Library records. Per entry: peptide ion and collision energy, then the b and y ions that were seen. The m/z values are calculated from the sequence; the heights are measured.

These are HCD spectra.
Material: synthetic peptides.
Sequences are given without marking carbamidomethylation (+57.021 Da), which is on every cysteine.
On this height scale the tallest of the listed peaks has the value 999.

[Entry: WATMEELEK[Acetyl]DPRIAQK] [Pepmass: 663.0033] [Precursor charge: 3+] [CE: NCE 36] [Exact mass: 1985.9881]
| m/z | I(rel) | assignment |
| ---: | ---: | ---: |
| 147.113 | 170 | y1 |
| 258.124 | 130 | b2 |
| 275.171 | 20 | y2 |
| 346.208 | 20 | y3 |
| 356.727 | 240 | y6 2+ |
| 359.171 | 60 | b3 |
| 459.293 | 20 | y4 |
| 499.293 | 20 | y8 2+ |
| 563.814 | 50 | y9 2+ |
| 620.356 | 50 | y10 2+ |
| 684.878 | 20 | y11 2+ |
| 712.446 | 999 | y6 |
| 749.399 | 20 | y12 2+ |
| 827.473 | 40 | y7 |
| 865.443 | 20 | y14 2+ |
| 997.579 | 80 | y8 |
| 1126.621 | 100 | y9 |
| 1239.706 | 60 | y10 |
| 1368.748 | 40 | y11 |
| 1497.791 | 40 | y12 |

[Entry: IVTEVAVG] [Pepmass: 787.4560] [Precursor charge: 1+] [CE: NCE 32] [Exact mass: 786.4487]
| m/z | I(rel) | assignment |
| ---: | ---: | ---: |
| 175.108 | 100 | y2 |
| 213.160 | 559 | b2 |
| 246.145 | 30 | y3 |
| 314.207 | 390 | b3 |
| 443.250 | 999 | b4 |
| 542.318 | 490 | b5 |
| 613.356 | 589 | b6 |
| 712.424 | 60 | b7 |

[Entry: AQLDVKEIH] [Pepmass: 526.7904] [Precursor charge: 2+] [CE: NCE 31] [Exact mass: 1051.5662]
| m/z | I(rel) | assignment |
| ---: | ---: | ---: |
| 156.077 | 828 | y1 |
| 200.103 | 999 | b2 |
| 269.161 | 250 | y2 |
| 313.187 | 145 | b3 |
| 370.701 | 39 | y6 2+ |
| 398.203 | 105 | y3 |
| 427.243 | 289 | y7 2+ |
| 491.272 | 92 | y8 2+ |
| 526.298 | 158 | y4 |
| 625.367 | 158 | y5 |
| 740.394 | 250 | y6 |
| 784.420 | 158 | b7 |
| 853.478 | 408 | y7 |
| 897.504 | 66 | b8 |

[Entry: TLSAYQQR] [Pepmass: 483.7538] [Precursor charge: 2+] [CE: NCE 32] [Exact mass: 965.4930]
| m/z | I(rel) | assignment |
| ---: | ---: | ---: |
| 175.119 | 50 | y1 |
| 215.139 | 180 | b2 |
| 297.653 | 30 | y4 2+ |
| 302.171 | 30 | b3 |
| 303.178 | 30 | y2 |
| 431.236 | 80 | y3 |
| 594.299 | 180 | y4 |
| 665.337 | 170 | y5 |
| 752.369 | 999 | y6 |
| 865.453 | 20 | y7 |

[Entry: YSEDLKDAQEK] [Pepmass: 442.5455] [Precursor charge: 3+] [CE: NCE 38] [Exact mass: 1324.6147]
| m/z | I(rel) | assignment |
| ---: | ---: | ---: |
| 147.113 | 360 | y1 |
| 251.103 | 120 | b2 |
| 276.155 | 310 | y2 |
| 359.690 | 140 | y6 2+ |
| 380.145 | 20 | b3 |
| 404.214 | 120 | y3 |
| 416.232 | 170 | y7 2+ |
| 473.746 | 100 | y8 2+ |
| 475.251 | 500 | y4 |
| 495.172 | 20 | b4 |
| 538.267 | 30 | y9 2+ |
| 581.783 | 150 | y10 2+ |
| 590.278 | 999 | y5 |
| 718.373 | 619 | y6 |
| 831.457 | 190 | y7 |
| 946.484 | 200 | y8 |

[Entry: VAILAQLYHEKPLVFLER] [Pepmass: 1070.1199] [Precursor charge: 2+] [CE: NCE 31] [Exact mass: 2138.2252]
| m/z | I(rel) | assignment |
| ---: | ---: | ---: |
| 171.113 | 166 | b2 |
| 175.119 | 333 | y1 |
| 284.197 | 583 | b3 |
| 397.281 | 166 | b4 |
| 417.246 | 166 | y3 |
| 468.318 | 208 | b5 |
| 564.314 | 166 | y4 |
| 596.377 | 291 | b6 |
| 634.362 | 83 | y10 2+ |
| 709.461 | 166 | b7 |
| 715.893 | 83 | y11 2+ |
| 772.435 | 125 | y12 2+ |
| 836.464 | 125 | y13 2+ |
| 871.983 | 166 | y14 2+ |
| 873.519 | 916 | y7 |
| 928.525 | 333 | y15 2+ |
| 985.067 | 125 | y16 2+ |
| 1001.614 | 583 | y8 |
| 1009.583 | 83 | b9 |
| 1020.586 | 83 | y17 2+ |
| 1130.657 | 666 | y9 |
| 1138.625 | 166 | b10 |
| 1266.720 | 166 | b11 |
| 1267.716 | 999 | y10 |
| 1430.779 | 916 | y11 |
| 1543.863 | 458 | y12 |
| 1671.922 | 250 | y13 |
| 1742.959 | 291 | y14 |

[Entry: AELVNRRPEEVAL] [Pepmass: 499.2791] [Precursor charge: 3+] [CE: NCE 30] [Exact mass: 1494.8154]
| m/z | I(rel) | assignment |
| ---: | ---: | ---: |
| 132.102 | 300 | y1 |
| 201.087 | 40 | b2 |
| 203.139 | 110 | y2 |
| 314.171 | 10 | b3 |
| 533.294 | 40 | b9 2+ |
| 591.833 | 30 | y10 2+ |
| 597.815 | 679 | b10 2+ |
| 647.349 | 639 | b11 2+ |
| 648.375 | 230 | y11 2+ |
| 682.868 | 999 | b12 2+ |
| 712.896 | 30 | y12 2+ |

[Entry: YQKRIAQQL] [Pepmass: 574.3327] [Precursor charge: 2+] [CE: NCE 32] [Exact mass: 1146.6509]
| m/z | I(rel) | assignment |
| ---: | ---: | ---: |
| 132.102 | 120 | y1 |
| 260.160 | 190 | y2 |
| 292.129 | 370 | b2 |
| 380.727 | 60 | b6 2+ |
| 388.219 | 40 | y3 |
| 428.772 | 50 | y7 2+ |
| 444.756 | 240 | b7 2+ |
| 492.801 | 140 | y8 2+ |
| 508.785 | 340 | b8 2+ |
| 576.325 | 200 | b4 |
| 689.409 | 170 | b5 |
| 728.441 | 290 | y6 |
| 760.446 | 460 | b6 |
| 856.536 | 879 | y7 |
| 888.505 | 999 | b7 |
| 984.595 | 130 | y8 |
| 1016.564 | 110 | b8 |

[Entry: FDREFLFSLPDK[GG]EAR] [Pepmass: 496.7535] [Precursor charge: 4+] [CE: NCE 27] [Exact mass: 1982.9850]
| m/z | I(rel) | assignment |
| ---: | ---: | ---: |
| 175.119 | 30 | y1 |
| 246.156 | 90 | y2 |
| 263.103 | 10 | b2 |
| 309.172 | 30 | y4 2+ |
| 375.199 | 90 | y3 |
| 392.872 | 20 | y9 3+ |
| 404.703 | 50 | b6 2+ |
| 415.212 | 999 | y6 2+ |
| 419.204 | 10 | b3 |
| 471.754 | 170 | y7 2+ |
| 478.237 | 30 | b7 2+ |
| 515.270 | 80 | y8 2+ |
| 521.753 | 40 | b8 2+ |
| 548.246 | 80 | b4 |
| 578.295 | 10 | b9 2+ |
| 588.804 | 160 | y9 2+ |
| 612.979 | 20 | y14 3+ |
| 617.337 | 70 | y4 |
| 645.346 | 20 | y10 2+ |
| 695.315 | 280 | b5 |
| 732.363 | 90 | y5 |
| 808.399 | 270 | b6 |
| 829.416 | 490 | y6 |
| 942.500 | 30 | y7 |
| 955.467 | 30 | b7 |
| 1029.532 | 30 | y8 |
| 1042.499 | 70 | b8 |
| 1155.583 | 20 | b9 |